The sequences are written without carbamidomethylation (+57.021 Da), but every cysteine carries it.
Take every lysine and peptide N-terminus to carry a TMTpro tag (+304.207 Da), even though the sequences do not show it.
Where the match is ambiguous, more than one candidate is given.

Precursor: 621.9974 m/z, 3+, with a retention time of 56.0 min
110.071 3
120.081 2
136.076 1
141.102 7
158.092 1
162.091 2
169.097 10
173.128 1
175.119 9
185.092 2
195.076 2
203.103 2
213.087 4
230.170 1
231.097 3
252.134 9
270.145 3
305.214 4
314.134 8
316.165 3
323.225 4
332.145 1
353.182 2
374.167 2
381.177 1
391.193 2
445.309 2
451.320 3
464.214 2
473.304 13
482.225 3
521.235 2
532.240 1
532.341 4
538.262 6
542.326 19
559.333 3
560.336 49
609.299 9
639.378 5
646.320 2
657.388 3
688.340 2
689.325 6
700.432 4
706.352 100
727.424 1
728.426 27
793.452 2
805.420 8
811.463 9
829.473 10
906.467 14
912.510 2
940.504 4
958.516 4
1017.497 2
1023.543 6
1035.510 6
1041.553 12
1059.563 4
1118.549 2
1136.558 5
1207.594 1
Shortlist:
* PASPATETVPAFSER, probability 99%
Chemical formula: C76[13C]7H131N19[15N]2O27 | Bonds covered: 12 of 14 | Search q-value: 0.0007 | From protein: Staphylococcal nuclease domain-containing protein 1 (Snd1, Q66X93) | Location: 423-437 | Organism: Rattus norvegicus | Neutral mass: 1862.970 Da
Annotated peaks: y6 (706.352); b3 (560.336); b5 (728.426); b3-18 (542.326); y8 (906.467); b2 (473.304); b8-18 (1041.553); b6 (829.473); PA internal (169.097); PAT-18 internal (252.134); y1 (175.119); b6-18 (811.463); y5 (609.299); y7 (805.420); TET-18 internal (314.134); PA-28 internal (141.102); y4 (538.262); y6-17 (689.325); y9 (1035.510); y10 (1136.558); b4-18 (639.378); a3 (532.341); b7-18 (940.504); TE-18 internal (213.087); cleaved tag (305.214); a5 (700.432); b8 (1059.563); b7 (958.516); TE internal (231.097); PAF internal (316.165); PAT internal (270.145); b4 (657.388); imm. F (120.081); TE-28 internal (203.103); y6-18 (688.340); y3 (391.193); y9-18 (1017.497); a2 (445.309); y4-17 (521.235); y3-17 (374.167); SP internal (185.092); y10-18 (1118.549); TET internal (332.145); y1-17 (158.092); PAFSE internal (532.240); y11 (1207.594)

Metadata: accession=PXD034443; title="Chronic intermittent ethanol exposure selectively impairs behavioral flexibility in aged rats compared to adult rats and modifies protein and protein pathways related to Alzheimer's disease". Material from Rattus norvegicus was analysed. Sample details: material: hippocampus; time: aged (70 weeks old at start); tmt mix: ethanol gavage and water gavage rats; fraction: 18. Peptides were produced with trypsin as the protease. Measured on Q Exactive HF.